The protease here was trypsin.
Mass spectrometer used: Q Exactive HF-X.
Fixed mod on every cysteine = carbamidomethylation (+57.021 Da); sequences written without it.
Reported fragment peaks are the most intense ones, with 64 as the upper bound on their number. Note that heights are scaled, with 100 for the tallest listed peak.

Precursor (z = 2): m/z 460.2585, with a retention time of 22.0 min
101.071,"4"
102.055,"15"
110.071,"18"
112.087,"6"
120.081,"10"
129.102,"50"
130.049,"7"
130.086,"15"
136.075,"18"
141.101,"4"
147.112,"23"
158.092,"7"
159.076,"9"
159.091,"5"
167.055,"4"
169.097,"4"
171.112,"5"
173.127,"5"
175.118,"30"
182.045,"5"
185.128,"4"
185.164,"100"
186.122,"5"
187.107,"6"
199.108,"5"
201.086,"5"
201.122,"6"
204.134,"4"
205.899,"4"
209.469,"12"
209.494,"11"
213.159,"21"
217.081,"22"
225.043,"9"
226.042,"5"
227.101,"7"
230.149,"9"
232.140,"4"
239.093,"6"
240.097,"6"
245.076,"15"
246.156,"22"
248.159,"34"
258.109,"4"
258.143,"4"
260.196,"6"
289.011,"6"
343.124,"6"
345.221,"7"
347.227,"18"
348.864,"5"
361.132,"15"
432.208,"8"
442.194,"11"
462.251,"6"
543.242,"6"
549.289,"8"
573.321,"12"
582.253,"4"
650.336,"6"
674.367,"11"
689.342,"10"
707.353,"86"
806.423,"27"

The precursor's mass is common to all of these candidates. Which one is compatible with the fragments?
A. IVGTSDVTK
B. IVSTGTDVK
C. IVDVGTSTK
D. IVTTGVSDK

A fits best. Matched ions (b and y): 9 for A, 5 for B, 5 for C and 4 for D.

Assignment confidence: 0.99
Marked peaks: 185.164 is a2, 707.353 is y7, 129.102 is y1-H2O, 248.159 is y2, 806.423 is y8, 147.112 is y1, 213.159 is b2, 347.227 is y3, 130.086 is y1-NH3, 361.132 is GTSD internal, 689.342 is y7-H2O, 230.149 is y2-H2O, 159.076 is GT internal, 549.289 is y5, 462.251 is y4, 201.122 is VT internal, 650.336 is y6, 173.127 is VT-CO internal, 258.143 is VGT internal